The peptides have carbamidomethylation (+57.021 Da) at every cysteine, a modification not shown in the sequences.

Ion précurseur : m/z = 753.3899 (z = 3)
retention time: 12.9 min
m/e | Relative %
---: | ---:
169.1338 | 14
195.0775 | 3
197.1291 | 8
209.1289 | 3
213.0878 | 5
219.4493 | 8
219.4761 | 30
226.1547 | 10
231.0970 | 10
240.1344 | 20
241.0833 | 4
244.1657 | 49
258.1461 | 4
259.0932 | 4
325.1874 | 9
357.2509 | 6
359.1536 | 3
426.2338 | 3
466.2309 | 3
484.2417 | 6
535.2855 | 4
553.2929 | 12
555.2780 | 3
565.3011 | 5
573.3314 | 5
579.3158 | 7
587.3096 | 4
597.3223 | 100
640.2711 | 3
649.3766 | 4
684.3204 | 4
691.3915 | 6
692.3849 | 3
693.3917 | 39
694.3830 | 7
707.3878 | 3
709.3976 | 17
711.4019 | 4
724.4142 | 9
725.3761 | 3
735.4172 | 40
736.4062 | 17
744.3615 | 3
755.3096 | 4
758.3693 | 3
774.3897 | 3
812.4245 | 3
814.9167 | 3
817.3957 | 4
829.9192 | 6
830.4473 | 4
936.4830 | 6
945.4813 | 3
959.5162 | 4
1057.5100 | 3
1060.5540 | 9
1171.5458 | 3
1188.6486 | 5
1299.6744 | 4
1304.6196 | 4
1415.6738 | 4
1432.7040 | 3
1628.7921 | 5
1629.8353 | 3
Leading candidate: EEKPVQTEEKTEEKSELPK
Reliability: 99%
Chemical formula: C96H160N24O38 | Theoretical neutral mass: 2257.1325 Da | Explained intensity: 27% | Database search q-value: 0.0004 | Source protein: Eukaryotic peptide chain release factor GTP-binding subunit (SUP35, P05453)
Peaks accounted for: y2 at 244.1657; y2-H2O at 226.1547; a2 at 231.0970; y9 at 1060.5540; int. PVQ at 325.1874; b4 at 484.2417; y16(2+) at 936.4830; y14-NH3(2+) at 829.9192; y3 at 357.2509; b5-H2O at 565.3011; y5 at 573.3314; y10 at 1188.6486; b2-H2O at 241.0833; b2 at 259.0932; y8 at 959.5162; int. PVQTEE at 684.3204; y11-H2O at 1299.6744; y13(2+) at 774.3897; b4-H2O at 466.2309; b7 at 812.4245; int. PVQT at 426.2338; int. PVQTE at 555.2780

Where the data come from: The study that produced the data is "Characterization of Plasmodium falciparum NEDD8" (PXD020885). Sample origin: Saccharomyces cerevisiae. The enzyme used for digestion was trypsin. Spectra were recorded on Q Exactive HF using HCD fragmentation.